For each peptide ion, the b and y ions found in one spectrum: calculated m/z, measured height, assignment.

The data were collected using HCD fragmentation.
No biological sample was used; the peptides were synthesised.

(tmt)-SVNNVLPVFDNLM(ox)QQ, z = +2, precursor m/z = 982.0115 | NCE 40
BEGIN PEAKS
147.076(4%) y1
275.135(5%) y2
317.202(19%) b1
416.271(17%) b2
422.170(7%) y3
530.314(25%) b3
644.357(100%) b4
743.425(79%) b5
856.509(54%) b6
953.562(3%) b7
1052.630(4%) b8
END PEAKS

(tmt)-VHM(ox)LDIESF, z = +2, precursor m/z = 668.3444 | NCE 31
BEGIN PEAKS
166.086(10%) y1
253.118(11%) y2
329.239(2%) b1
363.712(8%) b4++
421.226(100%) b5++
466.298(10%) b2
477.768(13%) b6++
542.289(16%) b7++
585.805(5%) b8++
613.333(6%) b3
726.417(5%) b4
841.444(24%) b5
954.528(7%) b6
1083.571(7%) b7
END PEAKS

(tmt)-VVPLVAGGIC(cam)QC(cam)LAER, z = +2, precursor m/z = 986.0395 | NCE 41
BEGIN PEAKS
175.119(19%) y1
304.162(2%) y2
329.239(100%) b1
375.199(3%) y3
428.307(39%) b2
488.283(3%) y4
525.360(3%) b3
638.444(9%) b4
648.313(3%) y5
737.512(5%) b5
776.372(3%) y6
808.549(3%) b6
865.571(1%) b7
922.592(5%) b8
936.403(4%) y7
1035.676(2%) b9
1049.487(1%) y8
1106.508(2%) y9
1163.530(6%) y10
1234.567(11%) y11
1333.635(5%) y12
1446.719(3%) y13
1543.772(19%) y14
1642.840(3%) y15
END PEAKS

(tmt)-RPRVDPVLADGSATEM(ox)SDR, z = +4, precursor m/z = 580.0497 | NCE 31
BEGIN PEAKS
175.119(16%) y1
262.610(2%) y4++
285.178(3%) b5+++
290.146(4%) y2
327.132(5%) y5++
350.552(8%) b7+++
377.178(20%) y3
377.655(22%) y6++
386.271(2%) b1
388.247(14%) b8+++
411.926(11%) b9+++
413.174(5%) y7++
427.264(100%) b5++
450.268(34%) b10+++
456.690(2%) y8++
469.275(32%) b11+++
498.286(19%) b12+++
521.965(6%) b13+++
524.213(43%) y4
525.325(23%) b7++
542.714(2%) y10++
555.648(4%) b14+++
581.867(30%) b8++
598.662(2%) b15+++
617.385(24%) b9++
647.674(3%) b16+++
653.256(46%) y5
674.899(42%) b10++
703.409(50%) b11++
746.925(38%) b12++
754.304(64%) y6
782.444(38%) b13++
825.341(21%) y7
832.968(4%) b14++
853.521(12%) b5
897.489(2%) b15++
912.373(4%) y8
969.394(6%) y9
1084.421(6%) y10
1155.458(2%) y11
END PEAKS

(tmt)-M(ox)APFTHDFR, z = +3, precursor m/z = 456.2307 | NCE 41
BEGIN PEAKS
175.119(21%) y1
287.640(19%) y4++
322.187(100%) y2
338.164(3%) y5++
377.206(31%) b1
437.214(20%) y3
448.243(48%) b2
460.225(2%) y7++
545.295(1%) b3
574.273(15%) y4
675.321(16%) y5
692.364(2%) b4
822.389(6%) y6
919.442(3%) y7
END PEAKS

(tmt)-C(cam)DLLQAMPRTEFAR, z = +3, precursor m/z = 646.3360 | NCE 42
BEGIN PEAKS
175.119(84%) y1
246.156(6%) y2
390.201(15%) b1
393.224(24%) y3
438.738(8%) y7++
504.258(5%) y8++
505.228(100%) b2
522.267(6%) y4
539.777(3%) y9++
603.806(2%) y10++
618.312(78%) b3
623.315(14%) y5
657.847(2%) b9++
660.348(4%) y11++
708.370(2%) b10++
716.890(13%) y12++
731.396(38%) b4
772.892(7%) b11++
774.404(6%) y13++
846.426(3%) b12++
859.455(49%) b5
876.469(3%) y7
881.945(2%) b13++
930.492(10%) b6
1061.532(12%) b7
END PEAKS

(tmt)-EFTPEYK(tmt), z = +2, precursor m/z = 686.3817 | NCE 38
BEGIN PEAKS
359.213(89%) b1
376.276(41%) y1
383.221(7%) y4++
506.281(61%) b2
507.279(9%) y6++
539.339(48%) y2
607.329(67%) b3
668.382(9%) y3
765.434(100%) y4
833.424(18%) b5
866.482(15%) y5
996.488(6%) b6
1013.551(13%) y6
END PEAKS

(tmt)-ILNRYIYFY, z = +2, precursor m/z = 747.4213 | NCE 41
BEGIN PEAKS
182.081(25%) y1
329.150(40%) y2
343.254(98%) b1
363.745(100%) b4++
445.276(35%) b5++
456.338(77%) b2
501.819(25%) b6++
570.381(45%) b3
583.350(30%) b7++
656.884(10%) b8++
726.482(18%) b4
889.546(15%) b5
924.461(12%) y6
1002.630(18%) b6
1038.504(20%) y7
1151.588(62%) y8
END PEAKS

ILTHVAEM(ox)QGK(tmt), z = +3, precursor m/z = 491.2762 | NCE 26
BEGIN PEAKS
227.175(16%) b2
281.182(7%) y3++
354.699(14%) y4++
376.276(28%) y1
382.719(5%) b7++
419.221(3%) y5++
433.297(100%) y2
456.236(19%) b8++
561.356(42%) y3
564.350(10%) b5
623.327(30%) y9++
635.388(9%) b6
679.869(13%) y10++
764.430(35%) b7
908.471(4%) y6
911.466(14%) b8
END PEAKS

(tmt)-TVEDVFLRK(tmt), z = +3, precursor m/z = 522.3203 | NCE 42
BEGIN PEAKS
266.692(1%) y2++
323.234(3%) y3++
331.218(15%) b1
376.276(37%) y1
396.768(4%) y4++
430.286(15%) b2
446.303(77%) y5++
503.816(8%) y6++
532.377(2%) y2
559.329(17%) b3
568.337(4%) y7++
595.343(4%) b8++
617.871(7%) y8++
645.461(1%) y3
674.356(100%) b4
773.424(20%) b5
792.529(2%) y4
891.598(1%) y5
920.493(8%) b6
1006.625(2%) y6
1033.577(2%) b7
1135.667(3%) y7
END PEAKS